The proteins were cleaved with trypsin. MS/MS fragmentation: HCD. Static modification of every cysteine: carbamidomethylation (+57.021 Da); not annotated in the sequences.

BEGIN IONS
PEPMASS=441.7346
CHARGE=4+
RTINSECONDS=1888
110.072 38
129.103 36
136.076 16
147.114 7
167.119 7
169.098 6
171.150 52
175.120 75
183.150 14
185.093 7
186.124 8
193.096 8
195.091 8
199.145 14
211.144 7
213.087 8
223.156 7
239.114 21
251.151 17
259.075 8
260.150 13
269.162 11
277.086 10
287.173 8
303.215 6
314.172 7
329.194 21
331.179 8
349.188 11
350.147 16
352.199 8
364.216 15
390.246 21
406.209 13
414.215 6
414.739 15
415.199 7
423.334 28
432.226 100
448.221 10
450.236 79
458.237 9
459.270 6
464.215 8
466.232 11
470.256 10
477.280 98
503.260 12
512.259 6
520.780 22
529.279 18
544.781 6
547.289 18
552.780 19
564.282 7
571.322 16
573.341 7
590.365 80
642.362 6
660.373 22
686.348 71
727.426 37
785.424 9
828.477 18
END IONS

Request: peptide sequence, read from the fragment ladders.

Precursor at m/z 441.7346 and 4+, hence neutral mass 1762.909 Da.

y series, C-terminal end first, starting from the mass of water plus a proton (19.018):
y1 175.120: +156.102 = R
y2 303.215: +128.095 = K
y3 390.246: +87.031 = S
y4 477.280: +87.034 = S
y5 590.365: +113.085 = L/I
y6 727.426: +137.061 = H
y7 828.477: +101.051 = T
Delta (MH+ - last y): 935.44 = an unread stretch

The b series is read from the N-terminus and starts from a proton (1.007):
b2 186.124: +185.117 = a gap, perhaps G + K
b3 349.188: +163.064 = Y
b4 450.236: +101.048 = T
b5 547.289: +97.053 = P
b6 660.373: +113.084 = L/I

Joining the ladders at b 660.373 and y 828.477: 276.07 = a gap, perhaps E + M(+15.99)

The steps fix [185.117 Da]YTPL[276.07 Da]THLSSKR, where a mass stands for residues that they leave open. L is written for L/I.

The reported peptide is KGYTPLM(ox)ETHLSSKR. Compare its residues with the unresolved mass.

KG accounts for the 185.117 gap (calc. 185.116).
M(ox)E accounts for the 276.07 gap (calc. 276.078).
The whole peptide comes to 1762.904 Da, against 1762.909 measured.

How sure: 0.99
Peaks accounted for:
| m/z | ion |
|---|---|
| 432.226 | b4-H2O |
| 477.280 | y4 |
| 590.365 | y5 |
| 450.236 | b4 |
| 175.120 | y1 |
| 110.072 | Imm-H |
| 727.426 | y6 |
| 520.780 | y9-CH4SO^2 |
| 660.373 | b6 |
| 390.246 | y3 |
| 239.114 | int(TH) |
| 552.780 | y9^2 |
| 529.279 | b5-H2O |
| 547.289 | b5 |
| 828.477 | y7 |
| 251.151 | int(HL) |
| 136.076 | Imm-Y |
| 364.216 | y6^2 |
| 414.739 | y7^2 |
| 183.150 | int(PL-CO) |
| 349.188 | b3 |
| 277.086 | int(M(ox)E) |
| 470.256 | y8-H2O^2 |
| 352.199 | int(THL) |
| 331.179 | b3-H2O |
| 259.075 | int(M(ox)E-H2O) |
| 287.173 | y5-NH3^2 |
| 186.124 | b2 |
| 573.341 | y5-NH3 |
| 211.144 | int(PL) |
| 223.156 | int(HL-CO) |
| 459.270 | y4-H2O |
| 169.098 | b2-NH3 |
| 303.215 | y2 |
| 642.362 | b6-H2O |